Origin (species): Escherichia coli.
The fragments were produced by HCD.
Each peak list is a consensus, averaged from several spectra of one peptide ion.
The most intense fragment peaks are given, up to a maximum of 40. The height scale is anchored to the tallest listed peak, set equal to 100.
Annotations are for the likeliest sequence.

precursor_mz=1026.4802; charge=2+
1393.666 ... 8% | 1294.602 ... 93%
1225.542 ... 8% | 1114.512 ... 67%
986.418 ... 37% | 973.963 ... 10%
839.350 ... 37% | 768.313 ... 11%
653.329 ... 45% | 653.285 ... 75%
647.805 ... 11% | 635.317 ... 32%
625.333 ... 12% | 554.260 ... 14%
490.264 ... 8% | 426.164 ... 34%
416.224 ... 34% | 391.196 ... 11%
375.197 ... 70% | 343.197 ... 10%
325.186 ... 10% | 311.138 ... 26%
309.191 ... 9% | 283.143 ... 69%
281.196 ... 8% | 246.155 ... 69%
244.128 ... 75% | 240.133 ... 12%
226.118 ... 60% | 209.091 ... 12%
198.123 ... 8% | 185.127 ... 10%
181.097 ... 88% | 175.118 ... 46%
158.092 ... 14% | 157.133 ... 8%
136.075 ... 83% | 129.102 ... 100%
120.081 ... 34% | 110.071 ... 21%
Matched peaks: 120.08 (Imm-F); 136.08 (Imm-Y); 158.09 (y1-NH3+); 175.12 (y1+); 244.13 (int(DK)); 246.16 (y2+); 283.14 (a2+); 311.14 (b2+); 343.20 (int(DKV)); 375.20 (y3+); 391.20 (int(FDK)); 426.16 (b3+); 490.26 (int(FDKV)); 554.26 (b4+); 625.33 (a5+); 635.32 (b5-H2O+); 653.29 (y5+); 653.33 (b5+); 768.31 (y6+); 839.35 (y7+); 986.42 (y8+); 1114.51 (y9+)
Putative peptide: YFDKVPM(cam)KFADYDEAR (probable, 90%); alternatively YFDKVPMK(cam)FADYDEAR (outside chance, 10%)
The site of the modification is ambiguous.
Molecular formula: C94H134N22O28S | Theoretical neutral mass: 2050.9459 Da | Explained intensity: 63% | Order taken from the database: Y1-F2, P6-M7, Y12-D13